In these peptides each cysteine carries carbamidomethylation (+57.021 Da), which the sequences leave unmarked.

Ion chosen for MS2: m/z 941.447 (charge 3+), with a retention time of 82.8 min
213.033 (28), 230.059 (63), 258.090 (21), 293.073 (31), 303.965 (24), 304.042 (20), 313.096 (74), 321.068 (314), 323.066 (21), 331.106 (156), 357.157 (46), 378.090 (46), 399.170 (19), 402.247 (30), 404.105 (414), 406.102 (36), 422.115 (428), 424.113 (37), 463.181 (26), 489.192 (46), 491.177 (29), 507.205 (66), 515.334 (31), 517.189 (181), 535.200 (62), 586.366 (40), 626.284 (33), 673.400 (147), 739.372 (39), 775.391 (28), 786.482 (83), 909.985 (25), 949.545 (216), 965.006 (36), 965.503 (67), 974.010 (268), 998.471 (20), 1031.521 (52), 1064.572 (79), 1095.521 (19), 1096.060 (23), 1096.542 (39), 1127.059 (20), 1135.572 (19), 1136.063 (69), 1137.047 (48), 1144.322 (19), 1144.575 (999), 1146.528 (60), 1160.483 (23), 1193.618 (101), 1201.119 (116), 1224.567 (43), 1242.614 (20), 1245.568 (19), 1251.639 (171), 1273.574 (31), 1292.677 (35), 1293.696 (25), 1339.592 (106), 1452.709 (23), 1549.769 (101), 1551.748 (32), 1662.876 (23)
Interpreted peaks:
y3 402.247
y4 515.334
y5 586.366
y6 673.400
y7 786.482
y8 949.545
y9 1064.572
y10 1193.618
y11 1292.677
y12 1452.709
y13 1549.769
y13++ 775.391
y14 1662.876
y15++ 909.985
y16++ 974.010
y17++ 1031.521
y18++ 1096.060
y19++ 1144.575
y20++ 1201.119
y21++ 1251.639
b2 321.068
b3 422.115
b4 535.200
b9 1160.483
b10 1273.574
y16-H2O++ 965.006
y16-NH3++ 965.503
y19-H2O++ 1135.572
y19-NH3++ 1136.063
y21-H2O++ 1242.614
b3-H2O 404.105
b4-H2O 517.189
a2 293.073
a4 507.205
a10 1245.568
internal PC 258.090
internal PCV 357.157
internal PEDQRL 739.372
Call: CCTLPEDQRLPCVEDYLSAILNR
Est. probability: 99%
Alternative assignments: none close
Matched intensity: 80% | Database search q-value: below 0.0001

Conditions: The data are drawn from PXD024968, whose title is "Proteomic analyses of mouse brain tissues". Organism(s): Mus musculus. The peptides come from proteins digested with trypsin. MS instrument: Q Exactive HF | fragmentation: HCD.